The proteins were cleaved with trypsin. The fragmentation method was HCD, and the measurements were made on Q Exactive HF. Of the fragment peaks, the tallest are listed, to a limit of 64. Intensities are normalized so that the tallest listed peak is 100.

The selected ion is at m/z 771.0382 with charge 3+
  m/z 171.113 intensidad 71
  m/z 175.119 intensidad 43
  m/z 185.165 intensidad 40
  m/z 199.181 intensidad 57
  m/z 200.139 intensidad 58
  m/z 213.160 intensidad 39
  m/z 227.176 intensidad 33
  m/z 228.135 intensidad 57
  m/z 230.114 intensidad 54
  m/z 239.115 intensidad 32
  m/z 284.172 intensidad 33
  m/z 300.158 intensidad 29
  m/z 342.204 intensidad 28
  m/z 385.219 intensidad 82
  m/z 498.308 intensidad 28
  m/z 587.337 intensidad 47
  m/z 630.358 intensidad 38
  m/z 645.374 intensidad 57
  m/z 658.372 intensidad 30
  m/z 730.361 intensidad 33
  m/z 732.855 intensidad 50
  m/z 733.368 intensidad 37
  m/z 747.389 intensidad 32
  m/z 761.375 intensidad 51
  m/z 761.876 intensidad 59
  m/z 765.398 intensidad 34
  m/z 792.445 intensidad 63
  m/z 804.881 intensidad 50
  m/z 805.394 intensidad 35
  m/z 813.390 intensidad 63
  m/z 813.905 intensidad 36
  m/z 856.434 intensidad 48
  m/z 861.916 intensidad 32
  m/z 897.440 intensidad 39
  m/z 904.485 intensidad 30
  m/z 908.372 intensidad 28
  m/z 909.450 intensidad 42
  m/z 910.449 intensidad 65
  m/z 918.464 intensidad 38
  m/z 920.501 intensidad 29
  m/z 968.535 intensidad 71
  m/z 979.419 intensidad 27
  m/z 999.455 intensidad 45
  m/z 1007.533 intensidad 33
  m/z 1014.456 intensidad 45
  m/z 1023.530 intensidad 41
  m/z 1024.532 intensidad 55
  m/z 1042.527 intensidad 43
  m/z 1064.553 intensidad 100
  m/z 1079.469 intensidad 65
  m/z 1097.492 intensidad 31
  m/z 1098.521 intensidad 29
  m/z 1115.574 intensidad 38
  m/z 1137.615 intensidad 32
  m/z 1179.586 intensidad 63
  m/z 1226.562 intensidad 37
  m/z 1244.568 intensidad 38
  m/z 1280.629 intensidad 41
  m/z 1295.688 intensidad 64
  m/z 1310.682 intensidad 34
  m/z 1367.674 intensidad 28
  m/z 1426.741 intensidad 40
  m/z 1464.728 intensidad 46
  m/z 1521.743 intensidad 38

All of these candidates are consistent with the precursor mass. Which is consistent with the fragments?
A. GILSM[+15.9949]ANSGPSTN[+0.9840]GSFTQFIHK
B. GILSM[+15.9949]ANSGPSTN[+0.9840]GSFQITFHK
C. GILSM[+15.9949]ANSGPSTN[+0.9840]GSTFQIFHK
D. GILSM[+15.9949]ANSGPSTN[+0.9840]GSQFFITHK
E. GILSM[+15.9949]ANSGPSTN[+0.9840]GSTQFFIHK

Option D.

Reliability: 0.99
Fragment annotation:
- y9+, 1064.553
- y3+, 385.219
- b2+, 171.113
- y6+, 792.445
- y10+, 1179.586
- y14++ isotope, 761.876
- y5+, 645.374
- y14++, 761.375
- y15++, 804.881
- y13++, 732.855
- y13+, 1464.728
- y19++, 1014.456
- y11+, 1280.629
- y17++, 897.440
- y14+, 1521.743
- y8+, 1007.533
- y2+, 284.172
- y16++, 861.916
- y7+, 920.501
- y4+, 498.308
- y12+, 1367.674